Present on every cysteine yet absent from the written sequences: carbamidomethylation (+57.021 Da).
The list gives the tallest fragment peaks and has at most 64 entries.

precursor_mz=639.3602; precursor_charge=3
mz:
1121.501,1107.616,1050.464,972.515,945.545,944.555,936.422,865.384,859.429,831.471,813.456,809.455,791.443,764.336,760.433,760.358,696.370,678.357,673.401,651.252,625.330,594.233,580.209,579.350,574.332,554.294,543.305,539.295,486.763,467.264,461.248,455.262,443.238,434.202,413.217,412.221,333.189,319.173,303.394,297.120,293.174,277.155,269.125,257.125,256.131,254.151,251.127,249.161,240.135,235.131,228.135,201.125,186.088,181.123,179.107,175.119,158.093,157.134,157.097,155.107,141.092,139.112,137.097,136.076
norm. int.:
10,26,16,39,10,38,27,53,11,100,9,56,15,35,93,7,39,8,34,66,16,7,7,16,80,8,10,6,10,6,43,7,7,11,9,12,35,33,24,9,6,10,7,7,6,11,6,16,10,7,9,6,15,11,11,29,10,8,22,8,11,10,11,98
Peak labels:
* 136.076 = Y immonium
* 157.097 = int. GV
* 158.093 = y1-NH3+
* 175.119 = y1+
* 186.088 = int. QG
* 228.135 = a3+
* 249.161 = int. IY-CO
* 256.131 = b3+
* 277.155 = int. IY
* 333.189 = y3+
* 412.221 = b5+
* 443.238 = y4-H2O+
* 461.248 = y4+
* 554.294 = b7+
* 574.332 = y5+
* 625.330 = b8+
* 673.401 = y6+
* 678.357 = b9-H2O+
* 696.370 = b9+
* 760.433 = y7+
* 791.443 = b10-H2O+
* 809.455 = b10+
* 813.456 = y8-H2O+
* 831.471 = y8+
* 944.555 = y9+
* 972.515 = b11+
* 1107.616 = y10+
Peptide call: GPTGVAAAAIYIASVLQGTR [99%]
Explained intensity: 63% | Cleavages seen: 14 of 19 | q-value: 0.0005 | From protein: Transcription initiation factor IIB (tfb, Q6M176) | Protein positions: 286-305 | Precursor neutral mass: 1915.059 Da

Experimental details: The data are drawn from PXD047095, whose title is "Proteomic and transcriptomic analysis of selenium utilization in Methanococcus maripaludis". Biological source: Methanococcus maripaludis. Sample conditions: strain: JJ (DSM 2067); genome: CP026606; material: cells; medium: McSe medium. Digestion: trypsin. Spectra were recorded on Q Exactive using HCD fragmentation.